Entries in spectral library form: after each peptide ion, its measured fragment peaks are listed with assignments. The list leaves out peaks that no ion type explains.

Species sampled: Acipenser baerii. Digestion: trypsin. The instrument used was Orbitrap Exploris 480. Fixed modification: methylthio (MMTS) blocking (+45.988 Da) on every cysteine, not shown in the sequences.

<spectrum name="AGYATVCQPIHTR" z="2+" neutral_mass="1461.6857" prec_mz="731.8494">
<productMz>101.070 136.075 292.125 413.227 446.199 545.273 623.356 900.417 999.487 1100.536 1171.568 1288.580</productMz>
<height>13 93 33 13 15 10 57 100 57 63 34 13</height>
<ann>"a2" "imm. Y" "b3" "y3" "b5-H2O" "b6-H2O" "y5" "y7" "y8" "y9" "y10" "b12"</ann>
</spectrum>
Estimated confidence: confident

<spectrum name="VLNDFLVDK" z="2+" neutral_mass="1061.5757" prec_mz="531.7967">
<productMz>120.081 262.140 361.208 377.147 490.228 589.298 621.360 736.389 833.404 850.428 963.514</productMz>
<height>18 29 31 47 34 8 27 25 16 100 34</height>
<ann>"imm. F" "y2" "y3" "internal NDF" "internal LNDF" "b5" "y5" "y6" "y7-NH3" "y7" "y8"</ann>
</spectrum>
Estimated confidence: confident